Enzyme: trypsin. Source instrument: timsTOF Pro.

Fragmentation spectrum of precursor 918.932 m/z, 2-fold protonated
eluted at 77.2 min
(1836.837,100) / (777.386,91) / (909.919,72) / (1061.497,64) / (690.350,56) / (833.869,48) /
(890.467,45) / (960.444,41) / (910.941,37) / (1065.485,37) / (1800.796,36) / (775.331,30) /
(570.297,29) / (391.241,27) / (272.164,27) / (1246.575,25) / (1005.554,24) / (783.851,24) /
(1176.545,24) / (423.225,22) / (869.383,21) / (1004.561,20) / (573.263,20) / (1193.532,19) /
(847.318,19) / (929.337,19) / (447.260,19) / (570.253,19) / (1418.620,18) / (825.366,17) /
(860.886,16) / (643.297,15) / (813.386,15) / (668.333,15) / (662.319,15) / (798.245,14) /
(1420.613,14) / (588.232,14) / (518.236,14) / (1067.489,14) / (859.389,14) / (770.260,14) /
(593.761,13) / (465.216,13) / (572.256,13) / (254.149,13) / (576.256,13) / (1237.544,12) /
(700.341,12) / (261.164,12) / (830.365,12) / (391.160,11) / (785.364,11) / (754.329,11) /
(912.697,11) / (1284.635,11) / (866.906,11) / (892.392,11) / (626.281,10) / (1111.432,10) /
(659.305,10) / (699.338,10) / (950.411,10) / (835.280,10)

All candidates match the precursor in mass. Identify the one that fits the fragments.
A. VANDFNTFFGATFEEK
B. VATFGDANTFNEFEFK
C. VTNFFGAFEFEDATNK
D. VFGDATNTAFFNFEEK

It is B, VATFGDANTFNEFEFK.

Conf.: 99%
Peak identities: b3-18 = 254.149; b3 = 272.164; int(FNE) = 391.160; y3 = 423.225; y4 = 570.297; b6-18 = 573.263; b7 = 662.319; y5 = 699.338; y6 = 813.386; y14-17^2 = 825.366; y14^2 = 833.869; b9-18 = 859.389; y15-17^2 = 860.886; y15^2 = 869.383; prec-18^2 = 909.919; y7 = 960.444; y8 = 1061.497; y10 = 1246.575; y12 = 1418.620; prec = 1836.837